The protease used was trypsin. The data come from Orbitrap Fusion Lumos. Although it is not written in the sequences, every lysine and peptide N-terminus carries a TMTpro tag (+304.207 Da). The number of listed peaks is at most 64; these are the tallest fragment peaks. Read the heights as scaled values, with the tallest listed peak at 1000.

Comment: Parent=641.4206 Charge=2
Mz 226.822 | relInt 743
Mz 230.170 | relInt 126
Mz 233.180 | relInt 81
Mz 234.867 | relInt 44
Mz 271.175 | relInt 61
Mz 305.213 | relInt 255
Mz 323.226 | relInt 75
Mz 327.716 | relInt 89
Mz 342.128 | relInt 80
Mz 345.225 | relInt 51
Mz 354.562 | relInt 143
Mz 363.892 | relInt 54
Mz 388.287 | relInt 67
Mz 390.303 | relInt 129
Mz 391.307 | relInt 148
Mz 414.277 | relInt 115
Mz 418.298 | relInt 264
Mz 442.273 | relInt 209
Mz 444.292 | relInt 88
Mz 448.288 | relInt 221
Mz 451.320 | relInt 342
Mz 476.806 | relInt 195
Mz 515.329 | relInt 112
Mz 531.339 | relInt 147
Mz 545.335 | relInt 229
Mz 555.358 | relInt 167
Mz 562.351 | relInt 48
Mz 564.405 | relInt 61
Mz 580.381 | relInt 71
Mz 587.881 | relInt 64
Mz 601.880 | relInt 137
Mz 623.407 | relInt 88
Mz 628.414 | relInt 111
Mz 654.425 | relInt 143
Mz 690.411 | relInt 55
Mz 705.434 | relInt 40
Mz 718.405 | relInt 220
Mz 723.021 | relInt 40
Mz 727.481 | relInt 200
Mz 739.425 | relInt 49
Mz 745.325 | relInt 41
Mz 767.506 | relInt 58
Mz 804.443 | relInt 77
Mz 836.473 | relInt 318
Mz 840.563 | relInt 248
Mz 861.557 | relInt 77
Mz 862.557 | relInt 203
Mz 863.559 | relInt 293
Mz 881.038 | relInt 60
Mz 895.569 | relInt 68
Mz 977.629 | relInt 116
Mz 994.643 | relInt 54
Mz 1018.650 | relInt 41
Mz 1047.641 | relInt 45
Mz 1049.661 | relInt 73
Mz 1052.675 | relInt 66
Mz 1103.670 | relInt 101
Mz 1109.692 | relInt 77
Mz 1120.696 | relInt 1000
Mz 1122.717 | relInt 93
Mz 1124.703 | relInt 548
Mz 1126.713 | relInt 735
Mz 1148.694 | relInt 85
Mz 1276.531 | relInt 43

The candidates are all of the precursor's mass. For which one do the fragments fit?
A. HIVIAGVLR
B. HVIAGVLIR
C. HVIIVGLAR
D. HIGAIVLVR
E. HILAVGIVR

A

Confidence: 0.99
Peaks accounted for: 305.213: cleaved tag, 840.563: y(8), 448.288: b(6)^2+, 442.273: b(1), 727.481: y(7), 555.358: b(2), 654.425: b(3), 414.277: a(1), 515.329: y(5), 628.414: y(6), 444.292: y(4), 895.569: b(6), 271.175: y(2)-NH3, 767.506: b(4), 994.643: b(7)